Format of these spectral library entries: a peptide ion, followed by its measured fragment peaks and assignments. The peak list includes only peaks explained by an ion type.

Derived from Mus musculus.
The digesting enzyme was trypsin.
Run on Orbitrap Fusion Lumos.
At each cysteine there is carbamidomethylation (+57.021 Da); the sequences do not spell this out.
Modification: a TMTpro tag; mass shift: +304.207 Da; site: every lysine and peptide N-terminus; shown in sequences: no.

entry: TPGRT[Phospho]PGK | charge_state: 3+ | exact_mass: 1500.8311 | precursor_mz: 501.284
m/z	Int.	annotation
303.202	76	y3^2
305.214	182	intact tag
406.261	222	b1
449.229	113	b5^2
451.319	268	y1
508.341	121	y2
560.335	61	b3
605.393	701	y3
699.410	50	b4-17
716.436	174	b4
799.473	1000	b5-98
998.603	94	y7-98
END
Probability: 0.99

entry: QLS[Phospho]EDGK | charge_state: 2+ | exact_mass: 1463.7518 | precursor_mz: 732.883
m/z	Int.	annotation
305.214	239	intact tag
405.278	64	a1
433.273	296	b1
451.320	211	y1
508.341	388	y2
518.361	31	a2
546.357	92	b2
615.378	84	b3-98
623.368	60	y3
683.894	1000	prec-98^2
744.419	48	b4-98
752.406	118	y4
821.431	100	y5-98
859.447	174	b5-98
934.514	168	y6-98
END
Probability: 0.99